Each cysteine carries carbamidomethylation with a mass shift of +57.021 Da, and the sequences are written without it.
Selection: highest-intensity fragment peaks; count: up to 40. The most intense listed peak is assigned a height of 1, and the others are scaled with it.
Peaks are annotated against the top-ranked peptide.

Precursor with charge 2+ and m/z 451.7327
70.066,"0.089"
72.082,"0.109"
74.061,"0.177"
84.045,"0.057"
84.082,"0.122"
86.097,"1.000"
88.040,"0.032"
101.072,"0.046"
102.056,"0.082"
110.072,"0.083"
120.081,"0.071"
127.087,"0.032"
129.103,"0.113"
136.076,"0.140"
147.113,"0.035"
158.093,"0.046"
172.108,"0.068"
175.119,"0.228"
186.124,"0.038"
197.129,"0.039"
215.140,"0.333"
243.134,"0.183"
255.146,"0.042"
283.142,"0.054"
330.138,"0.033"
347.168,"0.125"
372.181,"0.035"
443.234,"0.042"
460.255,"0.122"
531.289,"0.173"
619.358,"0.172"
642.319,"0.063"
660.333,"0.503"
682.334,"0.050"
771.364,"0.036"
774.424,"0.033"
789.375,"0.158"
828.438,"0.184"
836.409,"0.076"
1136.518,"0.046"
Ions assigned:
- y1, 175.119
- y3, 347.168
- y4, 460.255
- y5, 531.289
- y6, 660.333
- y7, 789.375
- b2, 243.134
- b3, 372.181
- y1-NH3, 158.093
- y3-NH3, 330.138
- y6-H2O, 642.319
- y7-H2O, 771.364
- a2, 215.140
- imm(E-H2O), 84.045
- imm(L/I), 86.097
- imm(D), 88.040
- imm(E), 102.056
Candidate: LEEALGDR [high, 99%]
Formula: C37H63N11O15; Theoretical neutral mass: 901.4505 Da; Explained intensity: 63%; Bond coverage: 6 of 7; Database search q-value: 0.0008; Observed mass: 901.451 Da

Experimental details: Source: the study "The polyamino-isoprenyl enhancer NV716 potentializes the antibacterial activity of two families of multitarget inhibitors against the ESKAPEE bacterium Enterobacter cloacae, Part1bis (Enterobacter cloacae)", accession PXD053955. Sample organism: Enterobacter cloacae. The sample: strain: ATCC 23355; material: cell lysate; extract: streptavidin enrichment of click-labelled proteins. Peptides were produced with trypsin as the protease. These spectra were measured on Q Exactive Plus. Multiply charged fragments may be listed at their singly charged m/z, since the data were charge-deconvoluted.